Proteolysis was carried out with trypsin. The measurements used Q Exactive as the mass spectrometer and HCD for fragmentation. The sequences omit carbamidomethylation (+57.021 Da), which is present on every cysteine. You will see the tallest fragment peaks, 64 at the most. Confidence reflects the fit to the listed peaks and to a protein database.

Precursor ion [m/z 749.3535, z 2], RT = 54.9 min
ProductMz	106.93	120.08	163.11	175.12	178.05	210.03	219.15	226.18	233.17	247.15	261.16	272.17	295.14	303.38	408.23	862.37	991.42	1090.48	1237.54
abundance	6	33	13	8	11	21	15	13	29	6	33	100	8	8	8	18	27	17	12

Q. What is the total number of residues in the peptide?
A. Its length is 12 residues.

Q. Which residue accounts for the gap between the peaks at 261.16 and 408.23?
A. Observed difference: 147.07. Matching residue: phenylalanine (F). Residue mass: 147.07.

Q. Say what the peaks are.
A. 175.12 -> y1+, 272.17 -> y2+, 862.37 -> y7+, 991.42 -> y8+, 1090.48 -> y9+, 1237.54 -> y10+, 261.16 -> b2+, 408.23 -> b3+, 233.17 -> a2+, 219.15 -> internal FV-CO, 247.15 -> internal FV, 295.14 -> internal FF, 120.08 -> imm(F)

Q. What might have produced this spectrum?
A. LFFVESICDDPR [confident]

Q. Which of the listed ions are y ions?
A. y1, y2, y7, y8, y9 and y10.

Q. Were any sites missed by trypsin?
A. There are none.

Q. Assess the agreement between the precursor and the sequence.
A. Using the theoretical m/z of 749.3558, one obtains an error of -3.0 ppm.